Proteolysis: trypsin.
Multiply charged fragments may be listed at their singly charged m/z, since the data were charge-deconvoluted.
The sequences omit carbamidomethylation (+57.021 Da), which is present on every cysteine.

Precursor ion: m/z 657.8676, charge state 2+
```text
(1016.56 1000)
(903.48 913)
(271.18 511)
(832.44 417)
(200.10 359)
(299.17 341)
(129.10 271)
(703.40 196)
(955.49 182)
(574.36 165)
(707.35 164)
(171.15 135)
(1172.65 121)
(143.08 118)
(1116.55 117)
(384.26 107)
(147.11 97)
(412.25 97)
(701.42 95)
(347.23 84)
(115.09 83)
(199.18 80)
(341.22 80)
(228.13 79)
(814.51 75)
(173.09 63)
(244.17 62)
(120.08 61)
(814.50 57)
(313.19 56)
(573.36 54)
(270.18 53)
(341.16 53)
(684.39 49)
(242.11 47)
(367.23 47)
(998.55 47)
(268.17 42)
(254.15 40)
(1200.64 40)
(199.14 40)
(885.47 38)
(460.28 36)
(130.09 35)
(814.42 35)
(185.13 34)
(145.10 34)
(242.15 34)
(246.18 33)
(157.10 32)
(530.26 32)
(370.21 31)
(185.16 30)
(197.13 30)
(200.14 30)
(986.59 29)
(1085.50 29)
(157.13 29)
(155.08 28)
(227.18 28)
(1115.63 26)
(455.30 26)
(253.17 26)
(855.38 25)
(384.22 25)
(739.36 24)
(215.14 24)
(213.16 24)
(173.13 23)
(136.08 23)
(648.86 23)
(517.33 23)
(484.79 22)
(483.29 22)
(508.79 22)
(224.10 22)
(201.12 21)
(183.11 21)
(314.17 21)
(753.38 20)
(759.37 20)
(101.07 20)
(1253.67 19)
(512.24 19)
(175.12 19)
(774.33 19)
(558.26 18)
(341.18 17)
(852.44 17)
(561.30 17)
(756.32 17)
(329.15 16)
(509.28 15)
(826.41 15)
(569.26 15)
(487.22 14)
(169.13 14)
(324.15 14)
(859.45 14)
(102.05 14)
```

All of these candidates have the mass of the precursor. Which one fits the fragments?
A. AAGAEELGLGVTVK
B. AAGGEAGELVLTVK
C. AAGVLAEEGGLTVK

Select C (AAGVLAEEGGLTVK). Matched fragment ions of the b and y series: 7 for A, 7 for B and 17 for C.

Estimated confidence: almost certain, 99%
Annotated peaks: immonium E at 102.05; a(2) at 115.09; y(1)-H2O at 129.10; y(1)-NH3 at 130.09; b(2) at 143.08; y(1) at 147.11; internal-GV at 157.10; internal-LA-CO at 157.13; internal-TV-CO at 173.13; internal-TV-H2O at 183.11; internal-LA at 185.13; internal-VL-CO at 185.16; internal-LT-H2O at 197.13; b(3) at 200.10; internal-TV at 201.12; internal-VL at 213.16; internal-LT at 215.14; internal-AGV at 228.13; y(2) at 246.18; internal-GVL at 270.18; a(4) at 271.18; b(4) at 299.17; internal-LAE at 314.17; internal-AGVL at 341.22; y(3) at 347.23; a(5) at 384.26; b(5) at 412.25; a(6) at 455.30; b(6) at 483.29; y(10)++ at 508.79; y(5) at 517.33; y(6) at 574.36; parent-H2O++ at 648.86; y(7) at 703.40; y(8) at 832.44; y(9)-H2O at 885.47; y(9) at 903.48; y(10)-H2O at 998.55; y(10) at 1016.56; y(11) at 1115.63; y(12) at 1172.65